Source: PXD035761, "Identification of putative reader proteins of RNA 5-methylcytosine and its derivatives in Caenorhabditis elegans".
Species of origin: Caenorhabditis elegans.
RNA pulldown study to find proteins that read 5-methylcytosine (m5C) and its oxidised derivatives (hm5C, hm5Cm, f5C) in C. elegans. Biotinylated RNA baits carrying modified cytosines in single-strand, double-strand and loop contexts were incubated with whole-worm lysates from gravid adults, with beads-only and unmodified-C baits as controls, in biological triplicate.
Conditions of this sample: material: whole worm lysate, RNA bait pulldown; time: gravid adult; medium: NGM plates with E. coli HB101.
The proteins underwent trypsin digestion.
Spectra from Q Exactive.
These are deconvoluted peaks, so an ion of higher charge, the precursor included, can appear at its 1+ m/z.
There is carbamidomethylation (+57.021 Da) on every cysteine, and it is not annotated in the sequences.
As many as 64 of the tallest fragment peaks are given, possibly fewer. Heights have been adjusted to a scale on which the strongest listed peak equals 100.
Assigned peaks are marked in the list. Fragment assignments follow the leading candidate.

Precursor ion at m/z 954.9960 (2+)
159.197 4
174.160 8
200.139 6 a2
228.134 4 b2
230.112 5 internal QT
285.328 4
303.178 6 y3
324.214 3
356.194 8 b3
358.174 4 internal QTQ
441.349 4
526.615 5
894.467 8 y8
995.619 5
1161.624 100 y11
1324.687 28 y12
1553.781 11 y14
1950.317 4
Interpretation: NIQTQYPGIYILSDAGR
Confidence in the match: 90%
Matched intensity: 83%
Backbone bonds with an ion: 6 of 16
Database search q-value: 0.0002
Stretches of unproven order: N1-I2, T4-Q5, P7-I9, Y10-D14, A15-R17